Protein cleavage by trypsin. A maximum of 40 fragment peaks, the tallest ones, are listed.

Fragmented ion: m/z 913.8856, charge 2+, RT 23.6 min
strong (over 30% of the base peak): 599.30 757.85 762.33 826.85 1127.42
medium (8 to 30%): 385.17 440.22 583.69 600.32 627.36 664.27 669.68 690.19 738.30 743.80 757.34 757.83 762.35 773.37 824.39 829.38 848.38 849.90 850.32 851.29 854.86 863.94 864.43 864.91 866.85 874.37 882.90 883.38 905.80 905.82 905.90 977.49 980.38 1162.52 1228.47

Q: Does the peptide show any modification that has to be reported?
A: Yes, the following: oxidation on M8, phosphorylation on Y12 and oxidation on M14.

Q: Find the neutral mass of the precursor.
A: In daltons, 1825.757, from (m/z − 1.00728) × 2.

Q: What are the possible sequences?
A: SSEPVVTM[Oxidation]SVEY[Phospho]QM[Oxidation]K [very strong, 99%]

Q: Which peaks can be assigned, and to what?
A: 599.30 b6, 664.27 y10(2+), 762.33 y12(2+), 826.85 y13(2+), 829.38 b8-H2O, 980.38 y7, 1127.42 y8, 1162.52 b11, 1228.47 y9

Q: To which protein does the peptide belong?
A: Protein SON (SON, P18583), residues 259 to 273.

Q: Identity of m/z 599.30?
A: Peak at m/z 599.30, assigned b6: the first 6 residues (SSEPVV), charge 1+.